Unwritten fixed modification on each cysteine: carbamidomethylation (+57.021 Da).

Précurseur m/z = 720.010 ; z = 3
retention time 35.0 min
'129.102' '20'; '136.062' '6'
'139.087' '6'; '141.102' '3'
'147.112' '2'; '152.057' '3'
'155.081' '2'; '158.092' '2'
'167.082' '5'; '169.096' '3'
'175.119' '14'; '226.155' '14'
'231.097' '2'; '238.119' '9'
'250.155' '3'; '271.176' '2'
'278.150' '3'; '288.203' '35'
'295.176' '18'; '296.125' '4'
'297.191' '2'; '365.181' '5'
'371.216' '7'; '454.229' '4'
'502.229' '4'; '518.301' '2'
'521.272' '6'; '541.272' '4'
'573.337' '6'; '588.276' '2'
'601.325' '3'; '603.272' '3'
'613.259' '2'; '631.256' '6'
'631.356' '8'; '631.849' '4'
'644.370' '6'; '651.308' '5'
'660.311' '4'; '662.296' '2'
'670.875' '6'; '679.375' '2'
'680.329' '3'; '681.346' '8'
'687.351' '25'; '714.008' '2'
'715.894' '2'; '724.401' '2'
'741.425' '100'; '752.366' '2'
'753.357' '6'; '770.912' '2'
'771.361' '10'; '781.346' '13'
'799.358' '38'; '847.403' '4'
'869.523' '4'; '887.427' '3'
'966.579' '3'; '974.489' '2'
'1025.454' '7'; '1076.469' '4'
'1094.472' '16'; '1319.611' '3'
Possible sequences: {"EESREPAPES[+79.9663]PKPAGVEIR": "very high"}
Modified residues: phosphorylation on S10; Calculated monoisotopic mass: 2157.0103 Da; Matched intensity: 70%; Protein's organism: Mus musculus; Residues whose order the peaks leave open: E1-R4, P6-A7, P8-E9, G15-E17
Fragment assignments: 175.119 (y1) | 288.203 (y2) | 573.337 (y5) | 644.370 (y6) | 741.425 (y7) | 371.216 (y7²⁺) | 869.523 (y8) | 966.579 (y9) | 680.329 (y12²⁺) | 502.229 (b4) | 631.256 (b5) | 799.358 (b7) | 1025.454 (b9) | 158.092 (y1-NH3) | 271.176 (y2-NH3) | 724.401 (y7-NH3) | 518.301 (y10-H3PO4²⁺) | 631.356 (y12-H3PO4²⁺) | 613.259 (b5-H2O) | 781.346 (b7-H2O) | 1094.472 (b10-H3PO4) | 1319.611 (b12-H3PO4) | 660.311 (b12-H3PO4²⁺) | 231.097 (a2) | 603.272 (a5) | 771.361 (a7) | 687.351 (p-H3PO4³⁺) | 714.008 (p-H2O³⁺) | 141.102 (internal-PA-CO) | 169.096 (internal-PA) | 226.155 (internal-PK) | 297.191 (internal-KPA) | 454.229 (internal-PAGVE)

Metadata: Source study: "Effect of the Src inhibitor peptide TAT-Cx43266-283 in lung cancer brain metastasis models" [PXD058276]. Species: Mus musculus. The study tests whether the Src inhibitor peptide TAT-Cx43266-283 acts against lung cancer brain metastasis, using cancer stem cells from the murine LLC lung cancer line in vitro and as intracranial implants in immunocompetent mice. Phosphoproteomics of cells or brain tumour tissue was used to find signalling pathways changed by the peptide. Sample conditions: extract: phosphopeptides (titanium dioxide enrichment). The digesting enzyme was trypsin. Measurements were performed with Q Exactive as the instrument.